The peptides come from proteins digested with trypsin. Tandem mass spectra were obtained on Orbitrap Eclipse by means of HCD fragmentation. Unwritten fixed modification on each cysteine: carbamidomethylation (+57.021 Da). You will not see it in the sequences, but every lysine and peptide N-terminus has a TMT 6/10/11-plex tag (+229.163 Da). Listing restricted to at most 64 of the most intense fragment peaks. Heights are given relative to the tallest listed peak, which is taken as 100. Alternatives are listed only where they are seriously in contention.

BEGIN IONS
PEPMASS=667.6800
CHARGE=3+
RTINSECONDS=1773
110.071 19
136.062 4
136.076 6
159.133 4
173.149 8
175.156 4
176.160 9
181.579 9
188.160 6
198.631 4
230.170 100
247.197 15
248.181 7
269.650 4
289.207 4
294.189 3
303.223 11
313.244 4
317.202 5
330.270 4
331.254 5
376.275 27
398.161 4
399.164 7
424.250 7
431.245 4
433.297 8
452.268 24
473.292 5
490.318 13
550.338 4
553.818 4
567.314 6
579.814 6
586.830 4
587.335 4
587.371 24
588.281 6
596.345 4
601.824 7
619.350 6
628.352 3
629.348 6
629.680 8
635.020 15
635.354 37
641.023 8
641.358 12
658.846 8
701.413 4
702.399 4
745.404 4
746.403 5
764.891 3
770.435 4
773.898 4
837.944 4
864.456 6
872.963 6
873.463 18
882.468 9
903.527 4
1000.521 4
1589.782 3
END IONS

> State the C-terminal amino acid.
K (lysine).

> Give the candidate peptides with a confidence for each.
SNKDTES[Phospho]NPNK (prob. 95%)

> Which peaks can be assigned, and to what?
230.17,whole tag
376.28,y1
587.37,y3
452.27,b4 2+
635.02,parent-H3PO4 3+
490.32,y2
658.85,b8-H3PO4 2+
601.82,b7-H3PO4 2+
567.31,b6 2+
317.20,b1
473.29,y2-NH3
701.41,y4
587.34,int NKD
1000.52,y7-H3PO4
903.53,b4
770.44,y5-H3PO4
431.25,b2
289.21,a1
294.19,y3 2+

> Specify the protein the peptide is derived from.
Atypical protein kinase, ABC-1 family, putative (PF3D7_1414500, A0A144A1E4), residues 1255 to 1265.

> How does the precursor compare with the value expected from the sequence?
Error -0.1 ppm vs. calculated m/z 667.6801.

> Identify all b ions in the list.
b1, b2, b4 and b6.

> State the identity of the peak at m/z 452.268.
For m/z 452.268, the assignment is b4 2+: the first 4 residues (SNKD), charge 2+.